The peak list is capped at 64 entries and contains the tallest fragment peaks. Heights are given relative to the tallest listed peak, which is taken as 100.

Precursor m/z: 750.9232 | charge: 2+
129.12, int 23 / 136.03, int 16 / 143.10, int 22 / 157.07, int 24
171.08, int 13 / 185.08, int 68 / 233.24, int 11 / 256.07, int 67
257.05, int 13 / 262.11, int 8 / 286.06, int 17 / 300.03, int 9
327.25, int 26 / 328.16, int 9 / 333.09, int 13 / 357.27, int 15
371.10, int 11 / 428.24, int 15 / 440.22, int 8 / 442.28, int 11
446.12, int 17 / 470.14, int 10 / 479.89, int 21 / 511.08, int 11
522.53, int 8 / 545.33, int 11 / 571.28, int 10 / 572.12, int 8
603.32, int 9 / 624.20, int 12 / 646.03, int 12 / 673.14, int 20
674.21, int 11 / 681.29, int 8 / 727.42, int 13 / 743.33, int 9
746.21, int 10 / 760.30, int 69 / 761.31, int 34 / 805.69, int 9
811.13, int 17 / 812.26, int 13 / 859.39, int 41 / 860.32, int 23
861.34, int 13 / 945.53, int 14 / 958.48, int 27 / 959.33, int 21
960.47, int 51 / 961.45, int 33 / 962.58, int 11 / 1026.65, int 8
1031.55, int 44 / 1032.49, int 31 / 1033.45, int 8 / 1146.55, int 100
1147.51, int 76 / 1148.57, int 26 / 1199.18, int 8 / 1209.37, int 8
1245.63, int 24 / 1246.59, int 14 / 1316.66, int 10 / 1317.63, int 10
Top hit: LAAVDATVSQVLASR
Assignment confidence: 99%
Also possible: -
Chemical formula: C64H113N19O22
Theoretical neutral mass: 1499.8308 Da
Explained intensity: 62%
Backbone bonds with an ion: 11 of 14
Measured neutral mass: 1499.832 Da
Residues the ladder does not order: L1-A2, S9-Q10, S14-R15
Ion assignments:
m/z 157.07: a_2 or y_1-18
m/z 185.08: b_2
m/z 256.07: b_3
m/z 262.11: y_2
m/z 327.25: a_4
m/z 333.09: y_3
m/z 442.28: a_5
m/z 446.12: y_4
m/z 470.14: b_5
m/z 545.33: y_5
m/z 624.20: b_7-18
m/z 743.33: y_7-17
m/z 760.30: y_7
m/z 761.31: y_7 M+1
m/z 859.39: y_8
m/z 860.32: y_8 M+1
m/z 960.47: y_9
m/z 961.45: y_9 M+1
m/z 1031.55: y_10
m/z 1032.49: y_10 M+1
m/z 1146.55: y_11
m/z 1147.51: y_11 M+1
m/z 1245.63: y_12
m/z 1246.59: y_12 M+1
m/z 1316.66: y_13
m/z 1317.63: y_13 M+1

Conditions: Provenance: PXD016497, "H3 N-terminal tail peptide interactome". Sample organism: Xenopus laevis. Sample conditions: material: egg extract; extract: biotinylated H3.3 N-terminal tail peptide pull-down, streptavidin beads. Proteins were subjected to digestion with trypsin. The spectra come from Orbitrap Fusion, and fragmentation was by HCD. Fragment masses are of low resolution, good to about 0.5 m/z.